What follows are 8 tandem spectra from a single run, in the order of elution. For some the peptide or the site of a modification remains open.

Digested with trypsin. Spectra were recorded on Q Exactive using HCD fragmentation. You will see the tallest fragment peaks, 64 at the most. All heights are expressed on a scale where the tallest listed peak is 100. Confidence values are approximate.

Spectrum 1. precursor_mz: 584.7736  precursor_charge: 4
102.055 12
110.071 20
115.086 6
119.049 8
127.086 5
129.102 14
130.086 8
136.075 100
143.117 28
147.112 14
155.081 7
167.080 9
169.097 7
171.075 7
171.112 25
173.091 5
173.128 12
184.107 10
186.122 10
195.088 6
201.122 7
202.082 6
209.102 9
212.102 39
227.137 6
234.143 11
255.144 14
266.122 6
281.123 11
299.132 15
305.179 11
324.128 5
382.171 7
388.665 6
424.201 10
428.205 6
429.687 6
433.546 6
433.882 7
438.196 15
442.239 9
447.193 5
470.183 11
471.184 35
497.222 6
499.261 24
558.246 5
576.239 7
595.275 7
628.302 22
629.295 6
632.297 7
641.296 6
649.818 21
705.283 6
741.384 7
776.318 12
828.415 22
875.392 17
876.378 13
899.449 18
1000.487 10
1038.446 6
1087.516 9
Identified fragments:
m/z 147.112: y(1)+
m/z 234.143: y(2)+
m/z 305.179: y(3)+
m/z 442.239: y(4)+
m/z 499.261: y(5)+
m/z 628.302: y(6)+
m/z 741.384: y(7)+
m/z 828.415: y(8)+
m/z 899.449: y(9)+
m/z 1000.487: y(10)+
m/z 1087.516: y(11)+
m/z 649.818: y(13)++
m/z 433.546: y(13)+++
m/z 171.112: b(2)+
m/z 632.297: b(5)+
m/z 875.392: b(7)+
m/z 438.196: b(7)++
m/z 1038.446: b(8)+
m/z 129.102: y(1)-H2O+
m/z 130.086: y(1)-NH3+
m/z 641.296: y(13)-NH3++
m/z 429.687: b(7)-NH3++
m/z 143.117: a(2)+
m/z 155.081: int(TA-H2O)
m/z 173.091: int(TA)
m/z 173.128: int(SI-CO)
m/z 184.107: int(PN-CO)
m/z 195.088: int(GH)
m/z 201.122: int(SI)
m/z 202.082: int(NS)
m/z 209.102: int(HA)
m/z 212.102: int(PN)
m/z 266.122: int(GHA)
m/z 281.123: int(PNS-H2O)
m/z 299.132: int(PNS)
m/z 324.128: int(EGH)
m/z 558.246: int(PNSTAS)
m/z 576.239: int(EK(+57.02)M(+15.99)N)
m/z 102.055: imm(E)
m/z 110.071: imm(H)
m/z 136.075: imm(Y)
m/z 433.882: y(13)+++ isotope
Top hit: VAEK(+57.02)M(+15.99)NEYPNSTASIEGHASK [moderate, 70%]

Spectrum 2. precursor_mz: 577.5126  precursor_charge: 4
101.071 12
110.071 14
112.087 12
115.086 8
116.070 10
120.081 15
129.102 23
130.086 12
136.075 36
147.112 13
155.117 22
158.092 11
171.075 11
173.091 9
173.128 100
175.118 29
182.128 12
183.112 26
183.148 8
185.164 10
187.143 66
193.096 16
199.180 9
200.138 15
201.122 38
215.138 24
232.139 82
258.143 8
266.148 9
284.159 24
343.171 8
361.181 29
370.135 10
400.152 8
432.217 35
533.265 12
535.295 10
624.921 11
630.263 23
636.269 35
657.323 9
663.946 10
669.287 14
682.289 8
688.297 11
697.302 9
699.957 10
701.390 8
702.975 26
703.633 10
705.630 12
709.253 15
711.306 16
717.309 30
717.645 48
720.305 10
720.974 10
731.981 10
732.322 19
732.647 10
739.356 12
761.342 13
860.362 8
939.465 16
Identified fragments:
m/z 175.118: y(1)+
m/z 232.139: y(2)+
m/z 361.181: y(3)+
m/z 432.217: y(4)+
m/z 533.265: y(5)+
m/z 761.342: y(7)+
m/z 657.323: y(12)++
m/z 636.269: y(17)+++
m/z 669.287: y(18)+++
m/z 702.975: y(19)+++
m/z 731.981: y(20)+++
m/z 201.122: b(2)+
m/z 158.092: y(1)-NH3+
m/z 343.171: y(3)-H2O+
m/z 183.112: b(2)-H2O+
m/z 284.159: b(3)-H2O+
m/z 173.128: a(2)+
m/z 173.091: int(TA)
m/z 258.143: int(TVG)
m/z 112.087: imm(R-NH3)
m/z 136.075: imm(Y)
Top hit: ISTVGYGYDRPIADNNTAEGR, carrying a calcium ion in place of two protons (+37.947 Da) at an undetermined site [strong, 90%]

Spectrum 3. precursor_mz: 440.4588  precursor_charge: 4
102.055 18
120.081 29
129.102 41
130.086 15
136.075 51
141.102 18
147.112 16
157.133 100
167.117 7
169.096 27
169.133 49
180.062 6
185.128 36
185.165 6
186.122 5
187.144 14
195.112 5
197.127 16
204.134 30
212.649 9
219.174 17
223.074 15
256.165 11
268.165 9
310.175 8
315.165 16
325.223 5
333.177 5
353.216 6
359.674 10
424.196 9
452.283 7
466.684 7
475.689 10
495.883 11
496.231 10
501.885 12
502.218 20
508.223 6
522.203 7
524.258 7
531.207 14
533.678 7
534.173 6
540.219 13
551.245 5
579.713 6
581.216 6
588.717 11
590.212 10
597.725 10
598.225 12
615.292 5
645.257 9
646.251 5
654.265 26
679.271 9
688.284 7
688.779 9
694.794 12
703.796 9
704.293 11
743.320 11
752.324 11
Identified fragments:
m/z 147.112: y(1)+
m/z 204.134: y(2)+
m/z 333.177: y(3)+
m/z 496.231: y(4)+
m/z 540.219: y(9)++
m/z 597.725: y(10)++
m/z 654.265: y(11)++
m/z 703.796: y(12)++
m/z 752.324: y(13)++
m/z 185.128: b(2)+
m/z 256.165: b(3)+
m/z 353.216: b(4)+
m/z 452.283: b(5)+
m/z 129.102: y(1)-H2O+
m/z 130.086: y(1)-NH3+
m/z 186.122: y(2)-H2O+
m/z 315.165: y(3)-H2O+
m/z 531.207: y(9)-H2O++
m/z 588.717: y(10)-H2O++
m/z 645.257: y(11)-H2O++
m/z 694.794: y(12)-H2O++
m/z 743.320: y(13)-H2O++
m/z 167.117: b(2)-H2O+
m/z 157.133: a(2)+
m/z 325.223: a(4)+
m/z 141.102: int(AP-CO)
m/z 169.096: int(AP)
m/z 169.133: int(PV-CO)
m/z 197.127: int(PV)
m/z 268.165: int(APV)
m/z 102.055: imm(E)
m/z 136.075: imm(Y)
m/z 598.225: y(10)++ isotope
m/z 704.293: y(12)++ isotope
Top hit: AIAPVLDELSSEYEGK and a calcium ion in place of two protons (+37.947 Da), position not fixed by the fragments [strong, 90%]

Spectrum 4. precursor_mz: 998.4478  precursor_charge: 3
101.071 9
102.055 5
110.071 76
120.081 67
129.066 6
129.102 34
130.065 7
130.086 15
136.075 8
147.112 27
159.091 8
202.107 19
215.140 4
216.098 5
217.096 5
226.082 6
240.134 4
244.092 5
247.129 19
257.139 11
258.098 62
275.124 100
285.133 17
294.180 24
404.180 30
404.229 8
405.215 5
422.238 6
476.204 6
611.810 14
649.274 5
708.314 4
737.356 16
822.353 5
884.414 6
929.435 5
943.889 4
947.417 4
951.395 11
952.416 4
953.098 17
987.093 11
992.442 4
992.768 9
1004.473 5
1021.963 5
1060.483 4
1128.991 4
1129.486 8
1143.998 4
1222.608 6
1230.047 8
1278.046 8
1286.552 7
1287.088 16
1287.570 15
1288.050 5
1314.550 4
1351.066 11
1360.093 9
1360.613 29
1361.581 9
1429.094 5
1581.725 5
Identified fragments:
m/z 147.112: y(1)+
m/z 294.180: y(2)+
m/z 422.238: y(3)+
m/z 737.356: y(5)+
m/z 1360.093: y(22)++
m/z 275.124: b(2)+
m/z 708.314: b(6)+
m/z 822.353: b(7)+
m/z 1128.991: b(19)++
m/z 1286.552: b(21)++
m/z 129.102: y(1)-H2O+
m/z 130.086: y(1)-NH3+
m/z 404.229: y(3)-H2O+
m/z 405.215: y(3)-NH3+
m/z 404.180: b(3)-H2O+
m/z 247.129: a(2)+
m/z 992.442: precursor-H2O+++
m/z 992.768: precursor-NH3+++
m/z 216.098: int(NT)
m/z 257.139: int(HF-CO)
m/z 285.133: int(HF)
m/z 101.071: imm(Q)
m/z 102.055: imm(E)
m/z 110.071: imm(H)
m/z 120.081: imm(F)
m/z 159.091: imm(W)
m/z 1129.486: b(19)++ isotope
Top hit: HHFNTANDFESVEN(+0.98)DLRNDWEQFK [very weak, 35%] / HHFNTANDFESVENDLRN(+0.98)DWEQFK [very weak, 30%] / HHFNTANDFESVENDLRNDWEQFK at M+1 [very weak, 10%] / HHFNTAN(+0.98)DFESVENDLRNDWEQFK [very weak, 5%]

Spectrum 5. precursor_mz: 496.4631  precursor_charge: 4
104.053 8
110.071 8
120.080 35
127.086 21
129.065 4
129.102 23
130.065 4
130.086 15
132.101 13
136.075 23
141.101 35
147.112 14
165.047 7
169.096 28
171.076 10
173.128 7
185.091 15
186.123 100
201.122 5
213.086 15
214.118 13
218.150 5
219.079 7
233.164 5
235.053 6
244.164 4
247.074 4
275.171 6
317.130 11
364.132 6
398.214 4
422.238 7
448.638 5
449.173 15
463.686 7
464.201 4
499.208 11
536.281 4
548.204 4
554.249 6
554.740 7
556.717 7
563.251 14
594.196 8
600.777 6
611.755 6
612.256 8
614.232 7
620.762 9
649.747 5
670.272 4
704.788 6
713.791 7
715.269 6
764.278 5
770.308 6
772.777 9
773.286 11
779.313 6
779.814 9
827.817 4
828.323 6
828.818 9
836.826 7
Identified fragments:
m/z 147.112: y(1)+
m/z 218.150: y(2)+
m/z 275.171: y(3)+
m/z 422.238: y(4)+
m/z 536.281: y(5)+
m/z 620.762: y(10)++
m/z 713.791: y(12)++
m/z 779.313: y(13)++
m/z 836.826: y(14)++
m/z 214.118: b(2)+
m/z 129.102: y(1)-H2O+
m/z 130.086: y(1)-NH3+
m/z 201.122: y(2)-NH3+
m/z 611.755: y(10)-H2O++
m/z 612.256: y(10)-NH3++
m/z 704.788: y(12)-H2O++
m/z 770.308: y(13)-H2O++
m/z 827.817: y(14)-H2O++
m/z 828.323: y(14)-NH3++
m/z 186.123: a(2)+
m/z 129.065: int(GA)
m/z 185.091: int(PD-CO)
m/z 213.086: int(PD)
m/z 219.079: int(DM-CO)
m/z 247.074: int(DM)
m/z 104.053: imm(M)
m/z 120.080: imm(F)
m/z 136.075: imm(Y)
m/z 779.814: y(13)++ isotope
m/z 828.818: y(14)-NH3++ isotope
Top hit: NVPDMADDYQFLNFGAK, carrying a calcium ion in place of two protons (+37.947 Da) at an undetermined site [strong, 90%]

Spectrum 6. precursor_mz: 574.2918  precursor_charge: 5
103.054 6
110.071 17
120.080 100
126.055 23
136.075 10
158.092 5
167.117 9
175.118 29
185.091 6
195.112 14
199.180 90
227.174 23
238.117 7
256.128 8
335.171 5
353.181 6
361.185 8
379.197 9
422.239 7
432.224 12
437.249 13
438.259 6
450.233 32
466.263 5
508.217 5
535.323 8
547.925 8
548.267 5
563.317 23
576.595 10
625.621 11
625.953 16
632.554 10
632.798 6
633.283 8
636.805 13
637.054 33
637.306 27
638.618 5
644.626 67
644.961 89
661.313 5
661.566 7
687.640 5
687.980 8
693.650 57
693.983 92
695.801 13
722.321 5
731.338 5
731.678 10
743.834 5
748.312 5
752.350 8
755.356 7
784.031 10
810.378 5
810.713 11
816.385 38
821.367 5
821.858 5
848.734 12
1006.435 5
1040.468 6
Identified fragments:
m/z 175.118: y(1)+
m/z 437.249: y(3)+
m/z 695.801: y(13)++
m/z 752.350: y(14)++
m/z 576.595: y(16)+++
m/z 625.621: y(17)+++
m/z 644.626: y(18)+++
m/z 693.650: y(19)+++
m/z 731.338: y(20)+++
m/z 784.031: y(22)+++
m/z 816.385: y(23)+++
m/z 848.734: y(24)+++
m/z 227.174: b(2)+
m/z 158.092: y(1)-NH3+
m/z 743.834: y(14)-NH3++
m/z 199.180: a(2)+
m/z 167.117: int(PP-CO)
m/z 185.091: int(PS)
m/z 195.112: int(PP)
m/z 238.117: int(PSA-H2O)
m/z 256.128: int(PSA)
m/z 353.181: int(PPSA)
m/z 379.197: int(PPPS)
m/z 450.233: int(PPPSA)
m/z 466.263: int(PPSAL)
m/z 563.317: int(PPPSAL)
m/z 110.071: imm(H)
m/z 120.080: imm(F)
m/z 136.075: imm(Y)
m/z 625.953: y(17)+++ isotope
m/z 644.961: y(18)+++ isotope
m/z 693.983: y(19)+++ isotope
m/z 731.678: y(20)+++ isotope
Top hit: LIPPPSALFGFSHLYGGVPGGQAEYVR with a potassium ion in place of a proton (+37.956 Da); the site is not settled [strong, 90%]

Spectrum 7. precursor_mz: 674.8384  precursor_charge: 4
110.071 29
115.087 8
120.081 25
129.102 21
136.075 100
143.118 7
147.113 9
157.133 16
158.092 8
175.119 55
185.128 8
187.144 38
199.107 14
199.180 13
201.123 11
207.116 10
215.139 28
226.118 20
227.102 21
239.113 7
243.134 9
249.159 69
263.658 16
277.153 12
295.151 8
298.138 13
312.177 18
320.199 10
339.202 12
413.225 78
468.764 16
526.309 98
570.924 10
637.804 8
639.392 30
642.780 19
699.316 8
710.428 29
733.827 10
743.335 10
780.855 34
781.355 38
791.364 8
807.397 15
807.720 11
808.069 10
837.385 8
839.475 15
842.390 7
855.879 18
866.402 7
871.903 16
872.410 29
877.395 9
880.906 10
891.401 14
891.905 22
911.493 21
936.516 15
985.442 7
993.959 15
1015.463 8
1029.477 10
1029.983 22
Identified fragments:
m/z 175.119: y(1)+
m/z 312.177: y(2)+
m/z 413.225: y(3)+
m/z 207.116: y(3)++
m/z 526.309: y(4)+
m/z 263.658: y(4)++
m/z 639.392: y(5)+
m/z 320.199: y(5)++
m/z 710.428: y(6)+
m/z 839.475: y(7)+
m/z 936.516: y(8)+
m/z 468.764: y(8)++
m/z 807.397: y(21)+++
m/z 277.153: b(2)+
m/z 637.804: b(10)++
m/z 780.855: b(13)++
m/z 837.385: b(14)++
m/z 880.906: b(15)++
m/z 993.959: b(17)++
m/z 1029.477: b(18)++
m/z 158.092: y(1)-NH3+
m/z 295.151: y(2)-NH3+
m/z 1015.463: b(8)-NH3+
m/z 871.903: b(15)-H2O++
m/z 985.442: b(17)-NH3++
m/z 249.159: a(2)+
m/z 157.133: int(AI-CO)
m/z 185.128: int(AI)
m/z 187.144: int(IT-CO)
m/z 199.107: int(PE-CO)
m/z 201.123: int(LS)
m/z 215.139: int(IT)
m/z 226.118: int(PQ)
m/z 227.102: int(PE)
m/z 239.113: int(TH)
m/z 243.134: int(IE)
m/z 298.138: int(PEA)
m/z 339.202: int(LPQ)
m/z 110.071: imm(H)
m/z 136.075: imm(Y)
m/z 781.355: b(13)++ isotope
m/z 872.410: b(15)-H2O++ isotope
m/z 1029.983: b(18)++ isotope
Top hit: YLPQLLEHIENGDLSPEAIITHR + a calcium ion in place of two protons (+37.947 Da) (site open) [strong, 90%]

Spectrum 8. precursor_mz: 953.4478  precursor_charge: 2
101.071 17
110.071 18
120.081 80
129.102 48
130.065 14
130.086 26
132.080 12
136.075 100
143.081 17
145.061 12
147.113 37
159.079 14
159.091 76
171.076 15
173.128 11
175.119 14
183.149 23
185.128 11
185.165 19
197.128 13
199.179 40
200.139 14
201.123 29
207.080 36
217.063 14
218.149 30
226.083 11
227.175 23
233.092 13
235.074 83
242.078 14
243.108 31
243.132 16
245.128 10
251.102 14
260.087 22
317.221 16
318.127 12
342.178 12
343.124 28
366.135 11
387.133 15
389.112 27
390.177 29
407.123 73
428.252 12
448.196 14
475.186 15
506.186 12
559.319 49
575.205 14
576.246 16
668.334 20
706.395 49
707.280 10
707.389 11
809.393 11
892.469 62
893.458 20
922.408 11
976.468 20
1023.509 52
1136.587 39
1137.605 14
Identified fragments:
m/z 147.113: y(1)+
m/z 218.149: y(2)+
m/z 317.221: y(3)+
m/z 559.319: y(5)+
m/z 706.395: y(6)+
m/z 892.469: y(7)+
m/z 1023.509: y(8)+
m/z 1136.587: y(9)+
m/z 235.074: b(2)+
m/z 407.123: b(4)+
m/z 129.102: y(1)-H2O+
m/z 130.086: y(1)-NH3+
m/z 200.139: y(2)-H2O+
m/z 201.123: y(2)-NH3+
m/z 428.252: y(4)-NH3+
m/z 171.076: b(2)-CH4SO+
m/z 217.063: b(2)-H2O+
m/z 343.124: b(4)-CH4SO+
m/z 389.112: b(4)-H2O+
m/z 506.186: b(5)-CH4SO+
m/z 207.080: a(2)+
m/z 145.061: int(SG)
m/z 199.179: int(LL-CO)
m/z 227.175: int(LL)
m/z 233.092: int(YS-H2O)
m/z 242.078: int(SGD-H2O)
m/z 243.108: int(NQ)
m/z 251.102: int(YS)
m/z 260.087: int(SGD)
m/z 318.127: int(MW)
m/z 342.178: int(NQV)
m/z 390.177: int(FNQ)
m/z 448.196: int(WFN)
m/z 101.071: imm(Q)
m/z 120.081: imm(F)
m/z 136.075: imm(Y)
m/z 159.091: imm(W)
Top hit: M(+15.99)SGDYSLLMWFNQVAK [moderate, 75%]